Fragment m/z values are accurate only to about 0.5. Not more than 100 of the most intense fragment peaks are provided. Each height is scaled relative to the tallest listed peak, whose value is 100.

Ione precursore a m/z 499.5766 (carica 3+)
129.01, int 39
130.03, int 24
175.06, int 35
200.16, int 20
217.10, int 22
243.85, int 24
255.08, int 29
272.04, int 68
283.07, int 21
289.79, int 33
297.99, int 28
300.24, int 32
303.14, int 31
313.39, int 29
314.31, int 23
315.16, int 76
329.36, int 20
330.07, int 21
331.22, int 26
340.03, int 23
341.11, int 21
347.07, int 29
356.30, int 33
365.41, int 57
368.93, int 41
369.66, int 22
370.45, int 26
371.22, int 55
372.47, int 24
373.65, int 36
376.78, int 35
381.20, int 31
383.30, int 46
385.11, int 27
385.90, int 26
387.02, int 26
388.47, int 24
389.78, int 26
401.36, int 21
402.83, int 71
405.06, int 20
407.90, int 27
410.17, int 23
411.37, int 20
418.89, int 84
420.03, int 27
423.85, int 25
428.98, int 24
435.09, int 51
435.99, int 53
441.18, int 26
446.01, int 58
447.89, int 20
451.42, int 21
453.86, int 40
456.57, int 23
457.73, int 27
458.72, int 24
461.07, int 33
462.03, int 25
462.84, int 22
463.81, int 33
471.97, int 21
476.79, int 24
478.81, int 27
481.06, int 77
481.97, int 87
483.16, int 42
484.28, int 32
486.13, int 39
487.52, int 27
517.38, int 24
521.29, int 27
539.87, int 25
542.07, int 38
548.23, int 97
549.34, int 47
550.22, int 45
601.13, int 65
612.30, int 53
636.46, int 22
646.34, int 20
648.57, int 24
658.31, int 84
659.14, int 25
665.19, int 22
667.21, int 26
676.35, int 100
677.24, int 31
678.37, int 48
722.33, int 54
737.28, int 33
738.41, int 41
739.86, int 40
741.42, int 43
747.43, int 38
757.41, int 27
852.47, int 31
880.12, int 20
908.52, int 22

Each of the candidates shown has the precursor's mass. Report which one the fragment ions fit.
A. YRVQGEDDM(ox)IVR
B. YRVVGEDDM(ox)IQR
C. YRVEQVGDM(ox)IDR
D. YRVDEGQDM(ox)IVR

Choice C, YRVEQVGDM(ox)IDR.

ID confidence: 99%
Identified fragments:
175.06  y1 +R
665.19  y5
722.33  y6 +G
539.87  y9++ +EQV
667.21  y11++ +RV
548.23  b4
676.35  b5 +Q
388.47  b6++ +V
549.34  b4 13C
677.24  b5 13C